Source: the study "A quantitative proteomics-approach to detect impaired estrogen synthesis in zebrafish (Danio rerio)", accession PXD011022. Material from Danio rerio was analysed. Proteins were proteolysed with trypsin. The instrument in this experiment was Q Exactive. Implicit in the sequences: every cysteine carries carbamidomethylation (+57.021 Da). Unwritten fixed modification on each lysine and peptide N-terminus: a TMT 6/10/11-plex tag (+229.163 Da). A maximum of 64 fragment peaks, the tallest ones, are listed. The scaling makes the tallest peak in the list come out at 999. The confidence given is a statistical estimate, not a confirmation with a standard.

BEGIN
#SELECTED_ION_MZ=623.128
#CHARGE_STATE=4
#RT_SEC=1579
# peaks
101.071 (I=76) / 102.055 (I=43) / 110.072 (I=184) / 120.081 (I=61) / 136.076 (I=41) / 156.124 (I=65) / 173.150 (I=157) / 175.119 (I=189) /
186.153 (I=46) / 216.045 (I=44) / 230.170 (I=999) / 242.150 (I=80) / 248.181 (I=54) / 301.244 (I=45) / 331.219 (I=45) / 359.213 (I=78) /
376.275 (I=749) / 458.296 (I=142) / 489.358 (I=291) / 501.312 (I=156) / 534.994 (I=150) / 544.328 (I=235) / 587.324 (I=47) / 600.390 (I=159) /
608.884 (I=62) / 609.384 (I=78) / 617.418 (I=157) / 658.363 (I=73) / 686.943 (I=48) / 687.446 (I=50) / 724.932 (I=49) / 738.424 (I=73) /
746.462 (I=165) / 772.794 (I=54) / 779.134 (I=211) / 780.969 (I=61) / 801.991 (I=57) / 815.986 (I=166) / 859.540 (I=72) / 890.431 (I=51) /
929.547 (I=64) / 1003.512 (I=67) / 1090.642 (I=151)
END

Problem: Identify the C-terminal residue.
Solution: Lysine, K.

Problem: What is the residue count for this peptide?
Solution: Residue count: 13.

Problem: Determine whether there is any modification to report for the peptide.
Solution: No, none to report.

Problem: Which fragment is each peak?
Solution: 376.275 is y_1 +K, 489.358 is y_2 +I, 617.418 is y_3 +Q, 746.462 is y_4 +E, 859.540 is y_5 +I, 686.943 is b_6 2+, 458.296 is b_6 3+, 501.312 is b_7 3+ +E, 815.986 is b_8 2+ +E, 544.328 is b_8 3+, 600.390 is y_3-NH3, 242.150 is int. QI, 101.071 is immonium Q, 102.055 is immonium E, 230.170 is tag ion, 687.446 is b_6 2+ isotope

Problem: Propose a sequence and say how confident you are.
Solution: KLAEKDEEIEQIK 0.99